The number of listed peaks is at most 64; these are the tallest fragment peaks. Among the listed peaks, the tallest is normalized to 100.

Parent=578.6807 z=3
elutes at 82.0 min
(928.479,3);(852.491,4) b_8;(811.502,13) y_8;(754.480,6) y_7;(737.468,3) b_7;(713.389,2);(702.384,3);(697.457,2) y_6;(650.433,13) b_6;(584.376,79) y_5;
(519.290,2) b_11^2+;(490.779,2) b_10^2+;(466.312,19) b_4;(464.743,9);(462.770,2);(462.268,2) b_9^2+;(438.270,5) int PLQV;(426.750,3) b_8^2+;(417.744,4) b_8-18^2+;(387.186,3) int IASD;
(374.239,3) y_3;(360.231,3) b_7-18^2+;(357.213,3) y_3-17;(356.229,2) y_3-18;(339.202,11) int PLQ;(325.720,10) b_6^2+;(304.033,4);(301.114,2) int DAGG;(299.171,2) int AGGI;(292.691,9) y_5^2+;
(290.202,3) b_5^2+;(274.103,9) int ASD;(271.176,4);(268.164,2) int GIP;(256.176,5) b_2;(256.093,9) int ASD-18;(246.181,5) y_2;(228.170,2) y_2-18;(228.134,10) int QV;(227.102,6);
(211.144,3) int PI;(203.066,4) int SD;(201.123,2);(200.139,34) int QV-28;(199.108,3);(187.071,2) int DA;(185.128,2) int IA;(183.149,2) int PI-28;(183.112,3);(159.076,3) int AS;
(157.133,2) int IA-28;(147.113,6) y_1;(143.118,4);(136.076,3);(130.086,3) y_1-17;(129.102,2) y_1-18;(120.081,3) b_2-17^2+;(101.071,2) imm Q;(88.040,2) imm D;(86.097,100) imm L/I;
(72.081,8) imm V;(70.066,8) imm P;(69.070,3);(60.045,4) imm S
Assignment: RVPIIASDAGGIPLQVK
Estimated probability: 0.99
PTMs: none | Chemical formula: C78H136N22O22 | Source protein: Trehalose synthase (CNAG_03113, J9VPC4) | Protein's organism: Cryptococcus neoformans | Residues whose order the peaks leave open: R1-V2, P3-I4, P13-L14

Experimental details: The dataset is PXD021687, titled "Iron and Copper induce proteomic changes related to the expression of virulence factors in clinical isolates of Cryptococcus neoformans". The specimen is from Cryptococcus neoformans VNI. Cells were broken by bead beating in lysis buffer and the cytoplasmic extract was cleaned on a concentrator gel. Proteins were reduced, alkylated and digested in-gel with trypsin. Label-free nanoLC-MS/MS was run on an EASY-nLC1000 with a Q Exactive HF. Experimental condition: strain: clinical isolate 2807 (VNI); material: cytoplasmic protein extract of yeast cells; medium: minimal medium. Protein cleavage by trypsin. Source instrument: Q Exactive HF.